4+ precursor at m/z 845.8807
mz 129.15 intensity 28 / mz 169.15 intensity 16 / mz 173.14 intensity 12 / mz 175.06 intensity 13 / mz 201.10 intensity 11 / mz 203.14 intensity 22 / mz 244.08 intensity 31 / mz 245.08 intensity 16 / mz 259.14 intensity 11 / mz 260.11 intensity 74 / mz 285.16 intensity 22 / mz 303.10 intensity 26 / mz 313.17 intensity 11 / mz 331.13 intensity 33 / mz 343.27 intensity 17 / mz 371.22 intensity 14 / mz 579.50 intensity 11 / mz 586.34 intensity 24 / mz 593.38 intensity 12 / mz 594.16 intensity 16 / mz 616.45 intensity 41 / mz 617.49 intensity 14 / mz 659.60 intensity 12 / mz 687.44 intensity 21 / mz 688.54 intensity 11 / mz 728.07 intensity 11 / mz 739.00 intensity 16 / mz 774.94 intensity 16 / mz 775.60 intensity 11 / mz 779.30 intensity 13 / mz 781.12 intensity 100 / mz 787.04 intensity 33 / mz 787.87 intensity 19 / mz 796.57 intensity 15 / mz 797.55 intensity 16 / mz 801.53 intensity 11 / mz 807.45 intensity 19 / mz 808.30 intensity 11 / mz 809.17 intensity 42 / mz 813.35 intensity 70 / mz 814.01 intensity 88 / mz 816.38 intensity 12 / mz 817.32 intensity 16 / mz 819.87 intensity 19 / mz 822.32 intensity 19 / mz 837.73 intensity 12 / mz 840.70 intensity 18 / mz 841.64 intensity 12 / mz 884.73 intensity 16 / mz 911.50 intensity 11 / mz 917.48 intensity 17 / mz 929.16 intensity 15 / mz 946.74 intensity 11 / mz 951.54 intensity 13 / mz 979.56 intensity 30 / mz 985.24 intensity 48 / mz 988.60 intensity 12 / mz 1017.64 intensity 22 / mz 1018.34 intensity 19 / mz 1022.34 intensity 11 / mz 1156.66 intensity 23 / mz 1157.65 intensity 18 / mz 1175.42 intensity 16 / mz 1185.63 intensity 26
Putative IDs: {"SDGAPASDSKPGSSEAAPSSKET(ph)PAATEAPSSTPK": 0.40, "SDGAPASDSKPGSS(ph)EAAPSSKETPAATEAPSSTPK": 0.25, "SDGAPASDSKPGSSEAAPS(ph)SKETPAATEAPSSTPK": 0.15, "SDGAPASDSKPGS(ph)SEAAPSSKETPAATEAPSSTPK": 0.10}
Protein: Brain acid soluble protein 1 (BASP1, P80723)
Position in protein: 164-198
Species: Homo sapiens
Measured neutral mass: 3379.494 Da
Peak identities for the first candidate:
mz 129.15 intensity 28 = y1-H2O+ / mz 169.15 intensity 16 = ? / mz 173.14 intensity 12 = y3++ / mz 175.06 intensity 13 = a2+ / mz 201.10 intensity 11 = ? / mz 203.14 intensity 22 = b2+ / mz 244.08 intensity 31 = y2+ / mz 245.08 intensity 16 = ? / mz 259.14 intensity 11 = ? / mz 260.11 intensity 74 = b3+ / mz 285.16 intensity 22 = ? / mz 303.10 intensity 26 = ? / mz 313.17 intensity 11 = b4-H2O+ / mz 331.13 intensity 33 = b4+ / mz 343.27 intensity 17 = ? / mz 371.22 intensity 14 = ? / mz 579.50 intensity 11 = b13++ / mz 586.34 intensity 24 = b7+ / mz 593.38 intensity 12 = ? / mz 594.16 intensity 16 = ? / mz 616.45 intensity 41 = y6+ / mz 617.49 intensity 14 = y6+ M+1 / mz 659.60 intensity 12 = ? / mz 687.44 intensity 21 = y7+ / mz 688.54 intensity 11 = y7+ M+1 / mz 728.07 intensity 11 = ? / mz 739.00 intensity 16 = ? / mz 774.94 intensity 16 = ? / mz 775.60 intensity 11 = ? / mz 779.30 intensity 13 = ? / mz 781.12 intensity 100 = ? / mz 787.04 intensity 33 = ? / mz 787.87 intensity 19 = ? / mz 796.57 intensity 15 = ? / mz 797.55 intensity 16 = ? / mz 801.53 intensity 11 = ? / mz 807.45 intensity 19 = ? / mz 808.30 intensity 11 = ? / mz 809.17 intensity 42 = ? / mz 813.35 intensity 70 = ? / mz 814.01 intensity 88 = ? / mz 816.38 intensity 12 = y8+ / mz 817.32 intensity 16 = ? / mz 819.87 intensity 19 = ? / mz 822.32 intensity 19 = ? / mz 837.73 intensity 12 = ? / mz 840.70 intensity 18 = ? / mz 841.64 intensity 12 = ? / mz 884.73 intensity 16 = ? / mz 911.50 intensity 11 = ? / mz 917.48 intensity 17 = y9+ / mz 929.16 intensity 15 = ? / mz 946.74 intensity 11 = ? / mz 951.54 intensity 13 = ? / mz 979.56 intensity 30 = ? / mz 985.24 intensity 48 = y30+++ or y31-H3PO4+++ / mz 988.60 intensity 12 = y10+ / mz 1017.64 intensity 22 = ? / mz 1018.34 intensity 19 = ? / mz 1022.34 intensity 11 = ? / mz 1156.66 intensity 23 = y12+ / mz 1157.65 intensity 18 = ? / mz 1175.42 intensity 16 = ? / mz 1185.63 intensity 26 = ?

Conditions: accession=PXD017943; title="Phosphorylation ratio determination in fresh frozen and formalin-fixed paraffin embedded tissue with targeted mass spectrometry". Species: Homo sapiens. Recorded for this sample: material: fresh frozen brain tissue; clinical group: normal brain. Recorded on Orbitrap Fusion Lumos. Fragments were measured at unit resolution, so match them within 0.5 m/z.